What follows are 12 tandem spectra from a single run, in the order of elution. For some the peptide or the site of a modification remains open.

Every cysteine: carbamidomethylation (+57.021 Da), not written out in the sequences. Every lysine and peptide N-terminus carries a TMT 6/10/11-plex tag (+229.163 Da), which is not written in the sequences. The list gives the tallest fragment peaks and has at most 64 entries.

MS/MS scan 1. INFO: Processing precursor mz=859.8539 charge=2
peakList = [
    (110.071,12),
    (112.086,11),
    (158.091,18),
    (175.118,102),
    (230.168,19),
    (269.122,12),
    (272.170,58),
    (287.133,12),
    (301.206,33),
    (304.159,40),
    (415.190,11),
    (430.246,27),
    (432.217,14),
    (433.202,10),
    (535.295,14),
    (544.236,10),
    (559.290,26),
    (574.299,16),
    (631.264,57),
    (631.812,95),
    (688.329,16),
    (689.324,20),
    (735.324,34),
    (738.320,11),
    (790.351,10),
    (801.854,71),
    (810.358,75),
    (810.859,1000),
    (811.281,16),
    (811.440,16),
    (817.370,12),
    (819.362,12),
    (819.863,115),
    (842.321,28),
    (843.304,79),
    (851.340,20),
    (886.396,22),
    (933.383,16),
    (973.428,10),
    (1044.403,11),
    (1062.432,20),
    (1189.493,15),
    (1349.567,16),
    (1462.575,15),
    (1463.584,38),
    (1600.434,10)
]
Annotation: 810.859 is precursor-H3PO4 2+ | 175.118 is y1 | 631.264 is y5-NH3 | 304.159 is y2 | 735.324 is y6 | 301.206 is b1 | 430.246 is b2 | 559.290 is b3 | 886.396 is b6-H3PO4 | 851.340 is precursor-NH3 2+ | 1062.432 is y9-H3PO4 | 230.168 is tag ion | 158.091 is y1-NH3 | 933.383 is y8-H3PO4 | 688.329 is b4 | 1189.493 is b9-H3PO4 | 432.217 is y3 | 287.133 is y2-NH3 | 817.370 is b5 | 415.190 is y3-NH3 | 112.086 is Imm-R-NH3 | 544.236 is y4-NH3 | 973.428 is b7-H3PO4
Peptide: AEEEES[Phospho]SSEQER
Estimated probability: 98%
Calculated monoisotopic mass: 1717.6883 Da
Mass error: +2.9 ppm
Order taken from the database: S7-E9

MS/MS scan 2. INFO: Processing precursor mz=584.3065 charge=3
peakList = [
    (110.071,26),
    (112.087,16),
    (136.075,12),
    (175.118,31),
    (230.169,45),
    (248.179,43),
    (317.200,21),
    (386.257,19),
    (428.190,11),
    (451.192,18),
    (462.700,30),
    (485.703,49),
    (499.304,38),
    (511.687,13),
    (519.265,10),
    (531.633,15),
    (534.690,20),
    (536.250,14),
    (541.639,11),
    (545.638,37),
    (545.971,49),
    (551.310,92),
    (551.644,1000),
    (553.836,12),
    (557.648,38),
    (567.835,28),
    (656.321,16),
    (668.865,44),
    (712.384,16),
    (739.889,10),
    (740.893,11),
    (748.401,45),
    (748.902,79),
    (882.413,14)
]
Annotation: 551.644 is precursor-H3PO4 3+ | 230.169 is tag ion | 668.865 is y9-H3PO4 2+ | 499.304 is b5 2+ | 175.118 is y1 | 567.835 is b6 2+ | 110.071 is Imm-H | 317.200 is b1 | 386.257 is b3 2+ | 656.321 is y5-H3PO4 | 112.087 is Imm-R-NH3 | 882.413 is y7-H3PO4 | 519.265 is y4-H3PO4
Peptide: SPKPEHFQS[Phospho]R
Estimated probability: 99%
Calculated monoisotopic mass: 1749.8969 Da
Mass error: +0.4 ppm
Order taken from the database: P2-K3, P4-E5, F7-S9

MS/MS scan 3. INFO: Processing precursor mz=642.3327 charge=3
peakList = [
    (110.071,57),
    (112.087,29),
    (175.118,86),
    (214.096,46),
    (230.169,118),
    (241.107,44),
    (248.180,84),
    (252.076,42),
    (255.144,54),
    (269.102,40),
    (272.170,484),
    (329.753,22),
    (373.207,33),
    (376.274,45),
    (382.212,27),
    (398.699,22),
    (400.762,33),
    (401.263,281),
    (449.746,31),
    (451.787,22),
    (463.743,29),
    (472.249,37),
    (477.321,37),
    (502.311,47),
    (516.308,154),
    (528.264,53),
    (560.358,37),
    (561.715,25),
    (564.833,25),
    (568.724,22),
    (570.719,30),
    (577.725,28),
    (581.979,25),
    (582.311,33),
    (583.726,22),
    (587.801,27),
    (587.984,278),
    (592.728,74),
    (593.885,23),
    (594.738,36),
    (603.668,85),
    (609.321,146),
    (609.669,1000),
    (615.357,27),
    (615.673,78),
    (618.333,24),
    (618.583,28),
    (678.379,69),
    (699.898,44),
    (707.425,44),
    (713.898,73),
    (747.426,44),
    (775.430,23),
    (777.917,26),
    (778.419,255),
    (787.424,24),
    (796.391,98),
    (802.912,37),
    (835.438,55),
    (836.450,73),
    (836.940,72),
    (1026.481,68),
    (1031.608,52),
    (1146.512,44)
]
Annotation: 609.669 is precursor-H3PO4 3+ | 272.170 is y2 | 401.263 is b3 2+ | 778.419 is b11-H3PO4 2+ | 516.308 is b5 2+ | 230.169 is tag ion | 796.391 is y8-H3PO4 | 175.118 is y1 | 713.898 is b10-H3PO4 2+ | 678.379 is b9-H3PO4 2+ | 1026.481 is y10-H3PO4 | 255.144 is y2-NH3 | 1031.608 is b5 | 472.249 is y4 | 112.087 is Imm-R-NH3 | 615.357 is b7 2+ | 564.833 is b6 2+ | 451.787 is b4 2+ | 398.699 is y8-H3PO4 2+
Peptide: KVDTEPTGS[Phospho]AEPR
Estimated probability: 90%
Not ruled out: KVDTEPT[Phospho]GSAEPR (5%)
Calculated monoisotopic mass: 1923.9709 Da
Mass error: +2.8 ppm
Order taken from the database: K1-D3, G8-S9, A10-E11

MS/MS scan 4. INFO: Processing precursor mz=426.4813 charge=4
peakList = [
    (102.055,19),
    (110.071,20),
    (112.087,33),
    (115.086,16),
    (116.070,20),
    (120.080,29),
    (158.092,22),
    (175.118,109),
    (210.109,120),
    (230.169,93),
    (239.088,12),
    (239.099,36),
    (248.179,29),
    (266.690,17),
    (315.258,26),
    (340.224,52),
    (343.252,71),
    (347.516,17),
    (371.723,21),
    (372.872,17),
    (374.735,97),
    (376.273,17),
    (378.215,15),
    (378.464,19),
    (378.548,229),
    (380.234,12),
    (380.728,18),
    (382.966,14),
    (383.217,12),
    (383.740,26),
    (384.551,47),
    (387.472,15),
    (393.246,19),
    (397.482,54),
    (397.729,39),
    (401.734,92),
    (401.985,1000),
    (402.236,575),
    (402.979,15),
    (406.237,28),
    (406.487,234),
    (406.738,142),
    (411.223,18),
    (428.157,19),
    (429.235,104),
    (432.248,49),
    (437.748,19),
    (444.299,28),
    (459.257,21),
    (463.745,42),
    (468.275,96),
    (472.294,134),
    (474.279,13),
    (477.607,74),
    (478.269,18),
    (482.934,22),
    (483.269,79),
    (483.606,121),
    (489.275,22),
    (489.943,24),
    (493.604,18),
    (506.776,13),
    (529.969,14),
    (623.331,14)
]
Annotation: 401.985 is precursor-H3PO4 4+ | 402.236 is precursor-H3PO4 4+ iso1 | 472.294 is b2 | 175.118 is y1 | 429.235 is b5 2+ | 374.735 is y4-H3PO4 2+ | 230.169 is tag ion | 343.252 is b1 | 340.224 is y3 2+ | 432.248 is y5-H3PO4 2+ | 463.745 is b6-H3PO4 2+ | 112.087 is Imm-R-NH3 | 120.080 is Imm-F | 444.299 is a2 | 315.258 is a1 | 158.092 is y1-NH3 | 371.723 is b4 2+ | 102.055 is Imm-E | 266.690 is y2 2+
Peptide: IENRDS[Phospho]FKR
Estimated probability: 99%
Calculated monoisotopic mass: 1701.8969 Da
Mass error: -0.5 ppm
Order taken from the database: N3-R4

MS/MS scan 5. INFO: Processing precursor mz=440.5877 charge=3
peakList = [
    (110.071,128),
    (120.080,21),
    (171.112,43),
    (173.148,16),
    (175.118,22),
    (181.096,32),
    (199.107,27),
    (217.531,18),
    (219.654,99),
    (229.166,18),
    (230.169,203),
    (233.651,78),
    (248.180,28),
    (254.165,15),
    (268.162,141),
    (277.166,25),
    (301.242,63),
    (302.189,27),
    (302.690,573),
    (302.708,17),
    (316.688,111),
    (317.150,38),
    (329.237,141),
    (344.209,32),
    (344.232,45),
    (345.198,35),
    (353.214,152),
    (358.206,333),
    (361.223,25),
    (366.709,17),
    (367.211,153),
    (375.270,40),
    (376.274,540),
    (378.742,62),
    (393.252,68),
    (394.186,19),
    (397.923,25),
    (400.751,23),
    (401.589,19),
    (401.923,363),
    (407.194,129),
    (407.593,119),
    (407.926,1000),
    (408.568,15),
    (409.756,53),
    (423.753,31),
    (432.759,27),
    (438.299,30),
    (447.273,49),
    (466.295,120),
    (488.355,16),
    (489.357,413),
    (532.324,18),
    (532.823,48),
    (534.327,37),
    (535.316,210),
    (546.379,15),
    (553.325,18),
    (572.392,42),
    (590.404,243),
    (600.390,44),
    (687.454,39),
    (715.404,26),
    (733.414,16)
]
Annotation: 407.926 is precursor-H3PO4 3+ | 376.274 is y1 | 489.357 is y2 | 590.404 is y3 | 535.316 is b3-H3PO4 | 230.169 is tag ion | 367.211 is b5-H3PO4 2+ | 329.237 is b1 | 268.162 is b3-H3PO4 2+ | 407.194 is b5-H2O 2+ | 110.071 is Imm-H | 466.295 is b2 | 316.688 is b4-H3PO4 2+ | 233.651 is b2 2+ | 301.242 is a1 | 378.742 is y5-H3PO4 2+ | 447.273 is y6-H3PO4 2+ | 344.232 is y4 2+ | 171.112 is int. PT-CO | 572.392 is y3-H2O | 687.454 is y4 | 317.150 is b3 2+ | 181.096 is int. PT-H2O | 423.753 is b6-H3PO4 2+ | 438.299 is a2 | 199.107 is int. PT | 733.414 is b5-H3PO4
Peptide: VHS[Phospho]PTLK
Estimated probability: 99%
Calculated monoisotopic mass: 1318.7416 Da
Mass error: -0.2 ppm
Order taken from the database: none

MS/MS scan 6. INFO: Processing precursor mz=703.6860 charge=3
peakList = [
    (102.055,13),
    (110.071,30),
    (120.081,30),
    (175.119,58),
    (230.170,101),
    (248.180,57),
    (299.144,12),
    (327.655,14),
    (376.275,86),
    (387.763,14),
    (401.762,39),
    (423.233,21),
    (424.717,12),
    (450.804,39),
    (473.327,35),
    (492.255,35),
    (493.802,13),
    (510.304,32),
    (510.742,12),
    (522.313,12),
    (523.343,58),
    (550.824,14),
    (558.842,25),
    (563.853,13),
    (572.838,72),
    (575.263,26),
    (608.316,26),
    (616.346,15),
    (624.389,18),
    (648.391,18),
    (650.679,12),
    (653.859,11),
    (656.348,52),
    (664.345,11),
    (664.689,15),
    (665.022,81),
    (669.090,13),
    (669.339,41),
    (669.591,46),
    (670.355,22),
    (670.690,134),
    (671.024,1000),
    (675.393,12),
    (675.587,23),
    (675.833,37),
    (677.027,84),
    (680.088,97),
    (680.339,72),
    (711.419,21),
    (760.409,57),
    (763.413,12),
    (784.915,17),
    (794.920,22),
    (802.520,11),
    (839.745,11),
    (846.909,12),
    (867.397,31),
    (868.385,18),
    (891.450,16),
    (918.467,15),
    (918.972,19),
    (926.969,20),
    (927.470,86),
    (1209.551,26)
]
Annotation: 671.024 is precursor-H3PO4 3+ | 230.170 is tag ion | 572.838 is b8 2+ | 175.119 is y1 | 760.409 is b11 2+ | 401.762 is b4 2+ | 492.255 is y4-H3PO4 | 867.397 is y7-H3PO4 | 120.081 is Imm-F | 1209.551 is y11-H3PO4 | 794.920 is b12-H3PO4 2+ | 423.233 is y3 | 918.972 is b14-H3PO4 2+ | 493.802 is b6 2+ | 522.313 is b7 2+ | 802.520 is b4
Peptide: GTGKPSGTPYDS[Phospho]FTR
Estimated probability: 98%
Calculated monoisotopic mass: 2108.0345 Da
Mass error: +0.8 ppm
Order taken from the database: G1-K4, P5-S6, P9-D11, F13-T14

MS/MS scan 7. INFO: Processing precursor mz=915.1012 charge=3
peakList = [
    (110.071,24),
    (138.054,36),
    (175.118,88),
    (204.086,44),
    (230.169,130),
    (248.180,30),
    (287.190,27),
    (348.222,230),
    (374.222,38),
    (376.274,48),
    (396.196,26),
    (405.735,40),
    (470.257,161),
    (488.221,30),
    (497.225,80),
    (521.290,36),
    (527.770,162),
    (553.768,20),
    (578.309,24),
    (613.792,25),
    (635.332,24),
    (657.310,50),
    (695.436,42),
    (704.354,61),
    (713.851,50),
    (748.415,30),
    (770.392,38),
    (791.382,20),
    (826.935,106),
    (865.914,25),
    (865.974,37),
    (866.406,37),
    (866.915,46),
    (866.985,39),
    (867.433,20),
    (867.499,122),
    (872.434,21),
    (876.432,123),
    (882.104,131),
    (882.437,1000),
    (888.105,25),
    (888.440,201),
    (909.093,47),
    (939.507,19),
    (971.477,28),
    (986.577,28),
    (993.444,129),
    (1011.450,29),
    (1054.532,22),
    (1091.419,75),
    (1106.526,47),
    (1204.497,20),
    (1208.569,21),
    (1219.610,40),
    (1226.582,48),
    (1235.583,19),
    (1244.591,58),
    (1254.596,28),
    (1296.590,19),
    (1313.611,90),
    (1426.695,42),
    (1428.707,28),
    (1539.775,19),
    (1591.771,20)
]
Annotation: 882.437 is precursor-H3PO4 3+ | 348.222 is y3 2+ | 527.770 is y6 2+ | 470.257 is y5 2+ | 230.169 is tag ion | 993.444 is b9-H3PO4 | 826.935 is y12 2+ | 1313.611 is y9 | 175.118 is y1 | 1091.419 is b9 | 704.354 is b6-H3PO4 | 657.310 is y9 2+ | 713.851 is y10 2+ | 1226.582 is y8 | 1106.526 is b10-H3PO4 | 909.093 is precursor-H2O 3+ | 695.436 is y3 | 1426.695 is y10 | 1219.610 is b11-H3PO4 | 405.735 is y4 2+ | 374.222 is b2 | 770.392 is y11 2+ | 521.290 is b3 | 971.477 is y15 2+ | 287.190 is b1 | 613.792 is y8 2+ | 578.309 is b4 | 635.332 is b5 | 1054.532 is y6 | 1208.569 is y8-H2O | 1591.771 is b15-H3PO4 | 791.382 is b7-H3PO4 | 1204.497 is b10 | 1296.590 is y9-NH3 | 939.507 is y5 | 1539.775 is y11
Peptide: GSFGGS[Phospho]SSDILLSGDDEDYKR
Estimated probability: 90%
Not ruled out: GSFGGSS[Phospho]SDILLSGDDEDYKR (5%)
Calculated monoisotopic mass: 2742.2791 Da
Mass error: +1.0 ppm
Order taken from the database: S7-D9, G14-D15, Y19-K20

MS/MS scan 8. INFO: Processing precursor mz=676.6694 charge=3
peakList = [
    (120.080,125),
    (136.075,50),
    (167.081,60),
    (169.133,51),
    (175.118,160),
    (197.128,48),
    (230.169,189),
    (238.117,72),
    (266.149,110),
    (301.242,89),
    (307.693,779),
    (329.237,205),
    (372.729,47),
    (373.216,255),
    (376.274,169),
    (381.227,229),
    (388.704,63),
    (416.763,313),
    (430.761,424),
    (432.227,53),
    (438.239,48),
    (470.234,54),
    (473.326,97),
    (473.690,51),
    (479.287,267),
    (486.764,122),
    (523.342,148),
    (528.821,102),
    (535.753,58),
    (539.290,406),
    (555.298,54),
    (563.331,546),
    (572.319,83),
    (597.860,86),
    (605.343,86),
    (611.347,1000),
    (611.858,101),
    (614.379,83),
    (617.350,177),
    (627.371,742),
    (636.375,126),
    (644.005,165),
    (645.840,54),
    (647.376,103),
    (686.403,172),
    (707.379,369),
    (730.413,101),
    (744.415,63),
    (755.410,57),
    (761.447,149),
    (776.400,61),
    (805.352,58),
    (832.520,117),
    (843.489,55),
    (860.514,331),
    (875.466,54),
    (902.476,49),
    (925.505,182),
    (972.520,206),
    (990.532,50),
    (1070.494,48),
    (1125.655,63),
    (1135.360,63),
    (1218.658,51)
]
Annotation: 307.693 is b3 2+ | 563.331 is b8-H3PO4 2+ | 430.761 is b5 2+ | 539.290 is y5-H3PO4 | 707.379 is y7-H3PO4 | 860.514 is b5 | 479.287 is b6 2+ | 373.216 is y3 | 381.227 is b4 2+ | 230.169 is tag ion | 644.005 is precursor-H3PO4 3+ | 175.118 is y1 | 761.447 is b4 | 120.080 is Imm-F | 832.520 is a5 | 266.149 is int. PAP | 647.376 is b10-H3PO4 2+ | 528.821 is b7 2+ | 611.858 is b9-H3PO4 2+ | 614.379 is b3 | 744.415 is b4-NH3 | 1125.655 is b8-H3PO4 | 535.753 is y10-H3PO4 2+ | 805.352 is y7 | 843.489 is b5-NH3 | 169.133 is int. VP-CO | 197.128 is int. VP | 1070.494 is y10-H3PO4
Peptide: RIDFVPVS[Phospho]PAPS[Phospho]PTR
Estimated probability: 98%
Calculated monoisotopic mass: 2026.9845 Da
Mass error: +0.9 ppm
Order taken from the database: R1-D3, P9-S12, P13-T14

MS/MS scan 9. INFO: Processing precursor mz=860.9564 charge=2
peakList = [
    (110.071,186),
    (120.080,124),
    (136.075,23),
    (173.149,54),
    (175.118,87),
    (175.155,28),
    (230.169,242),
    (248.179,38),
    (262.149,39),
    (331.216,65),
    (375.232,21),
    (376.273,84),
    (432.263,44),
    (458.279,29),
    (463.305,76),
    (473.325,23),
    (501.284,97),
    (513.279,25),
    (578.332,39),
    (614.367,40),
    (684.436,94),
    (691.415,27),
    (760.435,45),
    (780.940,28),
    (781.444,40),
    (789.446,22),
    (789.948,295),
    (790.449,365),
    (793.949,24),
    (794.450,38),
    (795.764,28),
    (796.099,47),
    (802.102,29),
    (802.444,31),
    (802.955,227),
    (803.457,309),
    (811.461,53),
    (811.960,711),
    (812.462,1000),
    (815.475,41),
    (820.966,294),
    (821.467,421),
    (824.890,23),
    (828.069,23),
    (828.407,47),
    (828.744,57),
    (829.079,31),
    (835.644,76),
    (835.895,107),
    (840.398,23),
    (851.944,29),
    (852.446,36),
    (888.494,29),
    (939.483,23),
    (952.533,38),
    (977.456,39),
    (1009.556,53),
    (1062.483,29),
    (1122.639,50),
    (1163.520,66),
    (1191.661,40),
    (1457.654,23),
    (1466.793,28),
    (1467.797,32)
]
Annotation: 812.462 is precursor-H3PO4 2+ iso1 | 811.960 is precursor-H3PO4 2+ | 230.169 is tag ion | 110.071 is Imm-H | 501.284 is b3-H3PO4 | 684.436 is y6 | 175.118 is y1 | 331.216 is b1 | 1009.556 is y9 | 1122.639 is y10 | 432.263 is b2 | 815.475 is y7 | 614.367 is b4-H3PO4 | 1191.661 is y11-H3PO4 | 262.149 is y2 | 952.533 is y8 | 852.446 is precursor-H2O 2+ iso1 | 851.944 is precursor-H2O 2+ | 939.483 is b7-H3PO4 | 375.232 is y3
Peptide: TTS[Phospho]LGHMPVLLSR
Estimated probability: 99%
Calculated monoisotopic mass: 1719.8946 Da
Mass error: +2.1 ppm
Order taken from the database: P8-L10

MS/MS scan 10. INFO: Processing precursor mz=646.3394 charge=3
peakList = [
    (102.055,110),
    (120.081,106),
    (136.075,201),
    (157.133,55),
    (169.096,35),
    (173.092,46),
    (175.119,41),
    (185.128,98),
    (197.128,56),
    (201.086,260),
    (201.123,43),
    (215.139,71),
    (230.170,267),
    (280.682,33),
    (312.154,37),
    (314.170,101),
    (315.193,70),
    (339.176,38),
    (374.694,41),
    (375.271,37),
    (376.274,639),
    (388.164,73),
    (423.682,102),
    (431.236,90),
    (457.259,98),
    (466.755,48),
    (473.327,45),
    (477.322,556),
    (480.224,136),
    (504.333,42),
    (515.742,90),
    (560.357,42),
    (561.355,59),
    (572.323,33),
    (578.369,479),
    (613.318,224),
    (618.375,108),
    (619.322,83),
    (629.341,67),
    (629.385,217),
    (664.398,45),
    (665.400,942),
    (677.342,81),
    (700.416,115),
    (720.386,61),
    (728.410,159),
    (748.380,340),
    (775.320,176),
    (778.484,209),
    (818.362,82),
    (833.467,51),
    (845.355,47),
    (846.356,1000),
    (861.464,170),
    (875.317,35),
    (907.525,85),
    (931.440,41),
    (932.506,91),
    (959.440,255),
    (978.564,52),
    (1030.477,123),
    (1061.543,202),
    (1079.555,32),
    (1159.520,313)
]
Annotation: 846.356 is b6 | 665.400 is y4 | 376.274 is y1 | 477.322 is y2 | 578.369 is y3 | 748.380 is b6-H3PO4 | 1159.520 is b9 | 230.170 is tag ion | 201.086 is int. AE | 959.440 is b7 | 778.484 is y5 | 1061.543 is b9-H3PO4 | 136.075 is Imm-Y | 775.320 is b5 | 861.464 is b7-H3PO4 | 1030.477 is b8 | 102.055 is Imm-E | 314.170 is int. LAE | 457.259 is b3-H3PO4 | 185.128 is int. AL | 932.506 is b8-H3PO4 | 907.525 is y6 | 818.362 is a6 | 677.342 is b5-H3PO4 | 157.133 is int. AL-CO | 978.564 is y7 | 173.092 is int. AE-CO | 201.123 is int. IS | 560.357 is y3-H2O | 931.440 is a7 | 280.682 is y3-H2O 2+
Peptide: TGS[Phospho]YGALAEISTTK
Estimated probability: 55%
Not ruled out: T[Phospho]GSYGALAEISTTK (40%)

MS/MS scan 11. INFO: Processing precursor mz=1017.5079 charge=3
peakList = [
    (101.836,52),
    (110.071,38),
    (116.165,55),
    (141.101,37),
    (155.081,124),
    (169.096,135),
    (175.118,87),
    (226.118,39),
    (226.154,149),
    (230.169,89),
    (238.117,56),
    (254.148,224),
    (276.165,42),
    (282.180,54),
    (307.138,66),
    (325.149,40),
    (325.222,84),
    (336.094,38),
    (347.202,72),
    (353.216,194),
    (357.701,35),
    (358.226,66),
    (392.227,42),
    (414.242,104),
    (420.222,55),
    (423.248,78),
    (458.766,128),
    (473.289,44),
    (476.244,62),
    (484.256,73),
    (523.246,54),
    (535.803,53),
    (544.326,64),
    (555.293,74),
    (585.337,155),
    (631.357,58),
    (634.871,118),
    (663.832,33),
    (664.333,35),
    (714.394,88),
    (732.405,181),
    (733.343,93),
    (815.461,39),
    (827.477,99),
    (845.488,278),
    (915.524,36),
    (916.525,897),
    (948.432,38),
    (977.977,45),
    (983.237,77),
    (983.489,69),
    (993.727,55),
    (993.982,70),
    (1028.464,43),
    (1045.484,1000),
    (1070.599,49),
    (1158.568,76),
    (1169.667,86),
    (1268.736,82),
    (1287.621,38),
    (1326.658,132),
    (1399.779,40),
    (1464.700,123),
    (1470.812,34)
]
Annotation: 1045.484 is y10 | 916.525 is b8 | 845.488 is b7 | 254.148 is int. PGV | 353.216 is int. PGVV | 732.405 is b6 | 169.096 is int. AP | 1326.658 is y13 | 155.081 is int. PG | 827.477 is b7-H2O | 733.343 is y7 | 230.169 is tag ion | 714.394 is b6-H2O | 175.118 is y1 | 1169.667 is b11 | 1268.736 is b12 | 1158.568 is y11 | 555.293 is int. PGVVMA | 484.256 is int. PGVVM | 347.202 is y3 | 544.326 is b4 | 476.244 is y4 | 631.357 is b5 | 523.246 is y10 2+ | 282.180 is int. IAP | 1070.599 is b10 | 473.289 is b3 | 1028.464 is y10-NH3 | 276.165 is y2 | 1399.779 is b13 | 226.118 is int. APG | 336.094 is int. S[Phospho]PA | 948.432 is y9 | 141.101 is int. AP-CO | 664.333 is y13 2+ iso1 | 1470.812 is b14 | 663.832 is y13 2+
Peptide: TAAASTIAPGVVMASS[Phospho]PALPSQGAEEATR
Estimated probability: 85%
Not ruled out: TAAASTIAPGVVMAS[Phospho]SPALPSQGAEEATR (15%)
Calculated monoisotopic mass: 3049.4994 Da
Mass error: +0.8 ppm
Order taken from the database: T1-A3, P9-G10, S15-S16, P17-A18, S21-Q22, G23-E25

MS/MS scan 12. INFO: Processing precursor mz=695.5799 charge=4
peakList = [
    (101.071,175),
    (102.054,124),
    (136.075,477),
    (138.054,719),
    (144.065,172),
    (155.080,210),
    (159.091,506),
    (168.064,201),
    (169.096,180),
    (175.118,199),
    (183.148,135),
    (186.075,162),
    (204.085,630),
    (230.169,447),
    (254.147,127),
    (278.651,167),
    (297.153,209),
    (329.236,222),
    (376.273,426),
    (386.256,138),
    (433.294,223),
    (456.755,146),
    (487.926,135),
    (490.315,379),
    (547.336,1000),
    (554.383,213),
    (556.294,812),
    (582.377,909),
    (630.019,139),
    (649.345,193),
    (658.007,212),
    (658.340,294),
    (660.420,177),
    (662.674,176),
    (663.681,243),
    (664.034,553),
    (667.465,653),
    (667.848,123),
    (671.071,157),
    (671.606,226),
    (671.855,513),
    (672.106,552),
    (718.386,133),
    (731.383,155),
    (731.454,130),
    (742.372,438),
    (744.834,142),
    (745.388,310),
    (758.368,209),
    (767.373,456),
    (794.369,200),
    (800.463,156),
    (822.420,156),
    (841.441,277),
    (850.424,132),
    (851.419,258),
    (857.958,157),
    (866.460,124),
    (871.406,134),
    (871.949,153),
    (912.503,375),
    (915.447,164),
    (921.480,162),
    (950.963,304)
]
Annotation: 556.294 is y4 | 159.091 is Imm-W | 230.169 is tag ion | 742.372 is y5 | 841.441 is y6 | 794.369 is b13-H3PO4 2+ | 175.118 is y1 | 101.071 is Imm-Q | 278.651 is y4 2+ | 744.834 is b12-H3PO4 2+ | 871.406 is b15-H3PO4 2+
Peptide: QAS[Phospho]GGNVDRQPS[Phospho]VPGVVWPHFR
Estimated probability: 90%
Calculated monoisotopic mass: 2778.2996 Da
Mass error: -3.3 ppm
Order taken from the database: Q1-V16, P19-F21

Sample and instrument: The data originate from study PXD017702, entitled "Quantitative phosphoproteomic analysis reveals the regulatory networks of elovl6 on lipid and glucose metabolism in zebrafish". Material from Danio rerio was analysed. Proteins were proteolysed with trypsin. MS/MS on Q Exactive Plus, fragmentation by HCD.